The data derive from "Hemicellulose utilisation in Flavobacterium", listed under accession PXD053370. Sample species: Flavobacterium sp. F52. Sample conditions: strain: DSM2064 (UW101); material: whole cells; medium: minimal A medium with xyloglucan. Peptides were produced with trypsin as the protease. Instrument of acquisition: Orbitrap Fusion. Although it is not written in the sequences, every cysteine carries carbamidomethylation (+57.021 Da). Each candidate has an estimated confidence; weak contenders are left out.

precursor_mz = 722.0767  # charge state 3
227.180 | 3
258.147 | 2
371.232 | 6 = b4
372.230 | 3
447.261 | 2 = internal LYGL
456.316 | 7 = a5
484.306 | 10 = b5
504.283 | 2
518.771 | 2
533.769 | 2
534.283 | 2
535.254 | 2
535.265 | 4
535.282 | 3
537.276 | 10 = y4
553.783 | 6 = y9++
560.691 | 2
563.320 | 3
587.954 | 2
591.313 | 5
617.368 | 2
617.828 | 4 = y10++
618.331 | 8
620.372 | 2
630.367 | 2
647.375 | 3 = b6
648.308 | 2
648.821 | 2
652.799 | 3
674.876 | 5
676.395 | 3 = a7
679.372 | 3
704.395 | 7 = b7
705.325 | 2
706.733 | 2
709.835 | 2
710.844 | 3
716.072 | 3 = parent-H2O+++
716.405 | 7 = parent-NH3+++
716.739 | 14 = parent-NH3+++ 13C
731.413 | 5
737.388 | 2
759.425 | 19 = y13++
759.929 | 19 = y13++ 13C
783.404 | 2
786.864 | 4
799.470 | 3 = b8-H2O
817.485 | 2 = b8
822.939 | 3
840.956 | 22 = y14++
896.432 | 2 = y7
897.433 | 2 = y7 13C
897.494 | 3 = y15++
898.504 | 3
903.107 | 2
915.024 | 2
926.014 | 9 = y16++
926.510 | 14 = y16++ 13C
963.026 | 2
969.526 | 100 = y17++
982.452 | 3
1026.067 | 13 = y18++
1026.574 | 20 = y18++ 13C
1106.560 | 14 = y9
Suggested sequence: ILSGLYGLLKPLDLMQAYR
How sure: very high
Modifications: none | Calculated monoisotopic mass: 2163.2126 Da | Intensity explained: 76% | Bond coverage: 12 of 18 | Neutral mass: 2163.208 Da